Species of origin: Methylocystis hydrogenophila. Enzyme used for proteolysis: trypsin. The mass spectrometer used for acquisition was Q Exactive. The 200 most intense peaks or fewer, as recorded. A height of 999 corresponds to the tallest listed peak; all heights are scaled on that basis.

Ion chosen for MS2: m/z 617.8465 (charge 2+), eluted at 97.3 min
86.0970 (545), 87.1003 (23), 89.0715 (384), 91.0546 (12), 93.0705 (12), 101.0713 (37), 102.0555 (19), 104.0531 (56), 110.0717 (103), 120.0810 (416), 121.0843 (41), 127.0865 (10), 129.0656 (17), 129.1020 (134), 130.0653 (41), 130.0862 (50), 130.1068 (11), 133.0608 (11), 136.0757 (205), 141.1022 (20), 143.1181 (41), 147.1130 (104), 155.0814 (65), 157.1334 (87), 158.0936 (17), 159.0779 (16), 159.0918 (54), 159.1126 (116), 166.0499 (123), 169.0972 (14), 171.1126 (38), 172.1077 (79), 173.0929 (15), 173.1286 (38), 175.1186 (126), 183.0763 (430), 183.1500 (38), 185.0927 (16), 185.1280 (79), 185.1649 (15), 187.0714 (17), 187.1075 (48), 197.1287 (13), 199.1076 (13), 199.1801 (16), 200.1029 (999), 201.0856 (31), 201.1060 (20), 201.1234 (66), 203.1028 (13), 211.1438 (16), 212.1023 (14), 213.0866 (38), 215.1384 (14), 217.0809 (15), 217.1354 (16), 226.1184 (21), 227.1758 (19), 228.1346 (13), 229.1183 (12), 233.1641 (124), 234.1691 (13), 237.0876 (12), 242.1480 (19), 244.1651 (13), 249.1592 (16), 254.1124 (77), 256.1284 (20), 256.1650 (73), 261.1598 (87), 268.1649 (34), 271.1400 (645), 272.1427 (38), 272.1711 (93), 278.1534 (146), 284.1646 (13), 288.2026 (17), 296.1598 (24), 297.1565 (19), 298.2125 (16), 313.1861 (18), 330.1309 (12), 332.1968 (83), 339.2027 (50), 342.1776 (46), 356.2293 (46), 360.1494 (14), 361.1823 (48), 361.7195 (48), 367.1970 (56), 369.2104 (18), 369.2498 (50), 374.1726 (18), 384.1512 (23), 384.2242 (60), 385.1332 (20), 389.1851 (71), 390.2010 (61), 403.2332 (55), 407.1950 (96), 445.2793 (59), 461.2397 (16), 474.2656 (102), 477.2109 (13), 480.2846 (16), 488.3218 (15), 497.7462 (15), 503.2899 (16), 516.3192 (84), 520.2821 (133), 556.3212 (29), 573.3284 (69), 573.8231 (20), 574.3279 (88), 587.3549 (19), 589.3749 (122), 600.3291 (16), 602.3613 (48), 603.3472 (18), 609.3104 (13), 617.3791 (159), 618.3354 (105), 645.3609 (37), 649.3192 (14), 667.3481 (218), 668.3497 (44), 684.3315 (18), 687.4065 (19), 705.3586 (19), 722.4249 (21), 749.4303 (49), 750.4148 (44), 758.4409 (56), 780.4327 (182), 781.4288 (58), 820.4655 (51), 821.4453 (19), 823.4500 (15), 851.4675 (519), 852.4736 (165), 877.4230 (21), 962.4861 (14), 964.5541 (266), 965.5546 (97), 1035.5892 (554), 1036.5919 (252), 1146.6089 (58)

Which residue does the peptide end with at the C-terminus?
K, lysine.

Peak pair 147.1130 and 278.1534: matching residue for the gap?
Difference 131.0404, in line with methionine (M) (residue mass 131.0405).

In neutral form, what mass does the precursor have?
It is 1233.678 Da, since (m/z − 1.00728) × 2 gives that value.

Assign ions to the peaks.
86.0970 immonium L/I | 87.1003 immonium L/I 13C | 101.0713 immonium Q | 102.0555 immonium E | 104.0531 immonium M | 120.0810 immonium F | 121.0843 immonium F 13C | 129.1020 y1-H2O | 130.0862 y1-NH3 | 130.1068 y1-H2O 13C | 147.1130 y1 | 157.1334 int(AI-CO) | 172.1077 a2 | 183.0763 b2-NH3 | 185.1280 int(AI) | 200.1029 b2 | 201.1060 b2 13C | 233.1641 int(LF-CO) | 234.1691 int(LF-CO) 13C | 254.1124 b3-NH3 | 256.1650 int(AIA) | 261.1598 int(LF) | 271.1400 b3 | 272.1427 b3 13C | 278.1534 y2 | 298.2125 int(IAL) | 313.1861 int(QAI) | 332.1968 int(ALF) | 356.2293 a4 | 367.1970 b4-NH3 | 369.2498 int(AIAL) | 374.1726 int(LEM) | 384.2242 b4 | 389.1851 y3-H2O | 390.2010 int(FLE) | 407.1950 y3 | 445.2793 int(IALF) | 474.2656 y8-NH3 2+ | 503.2899 int(LFLE) | 520.2821 y4 | 573.3284 y10-H2O 2+ | 667.3481 y5 | 668.3497 y5 13C | 780.4327 y6 | 851.4675 y7 | 852.4736 y7 13C | 964.5541 y8 | 965.5546 y8 13C | 1035.5892 y9 | 1036.5919 y9 13C

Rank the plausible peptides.
AQAIALFLEMK - 0.99

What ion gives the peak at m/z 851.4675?
At m/z 851.4675 the ion is y7, which denotes the last 7 residues (ALFLEMK), charge 1+.

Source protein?
DNA-binding response regulator (LMG27198_15310, A0A9W6GTB2, Methylocystis echinoides), residues 239 to 249 (other genes whose proteins hold it: 2).